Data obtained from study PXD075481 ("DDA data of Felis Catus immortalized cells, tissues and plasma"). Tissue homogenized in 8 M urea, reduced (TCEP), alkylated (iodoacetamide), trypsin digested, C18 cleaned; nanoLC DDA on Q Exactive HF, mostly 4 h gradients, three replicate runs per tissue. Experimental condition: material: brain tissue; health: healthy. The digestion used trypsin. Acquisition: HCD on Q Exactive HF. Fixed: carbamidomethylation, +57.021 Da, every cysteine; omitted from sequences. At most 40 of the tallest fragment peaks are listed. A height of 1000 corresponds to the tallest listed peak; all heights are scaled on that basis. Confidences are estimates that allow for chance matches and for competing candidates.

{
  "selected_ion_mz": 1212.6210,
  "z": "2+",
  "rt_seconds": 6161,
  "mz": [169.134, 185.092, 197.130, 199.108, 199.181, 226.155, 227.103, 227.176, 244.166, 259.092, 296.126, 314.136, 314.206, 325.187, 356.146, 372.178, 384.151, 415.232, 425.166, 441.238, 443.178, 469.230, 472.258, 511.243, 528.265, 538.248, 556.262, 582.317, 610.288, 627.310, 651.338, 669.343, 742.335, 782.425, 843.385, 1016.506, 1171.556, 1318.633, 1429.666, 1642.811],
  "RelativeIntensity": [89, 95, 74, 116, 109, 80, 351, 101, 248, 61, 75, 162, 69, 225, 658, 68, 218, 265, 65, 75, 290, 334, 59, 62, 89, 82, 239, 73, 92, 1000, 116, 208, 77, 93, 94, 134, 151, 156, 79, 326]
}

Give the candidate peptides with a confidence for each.
LISPEELPVQFGGTLTDPDGNPK
Estimated confidence: confident, 99%
Close rivals: nothing close

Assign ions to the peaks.
169.134 = int. PV-CO; 185.092 = int. SP; 197.130 = int. PV; 199.108 = int. PE-CO; 199.181 = a2; 226.155 = y2-H2O; 227.103 = int. PE; 227.176 = b2; 244.166 = y2; 259.092 = int. EE; 296.126 = int. SPE-H2O; 314.136 = int. SPE; 314.206 = b3; 325.187 = int. PVQ; 356.146 = int. PEE; 372.178 = int. EEL; 384.151 = int. PDGN; 415.232 = y4; 443.178 = int. SPEE; 469.230 = int. PEEL; 472.258 = int. PVQF; 610.288 = y6-NH3; 627.310 = y6; 651.338 = b6-H2O; 669.343 = b6; 742.335 = y7; 782.425 = b7; 843.385 = y8; 1171.556 = y12; 1318.633 = y13; 1429.666 = y14-NH3; 1642.811 = y16

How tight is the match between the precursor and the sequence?
Using the theoretical m/z of 1212.6183, one obtains an error of +2.2 ppm.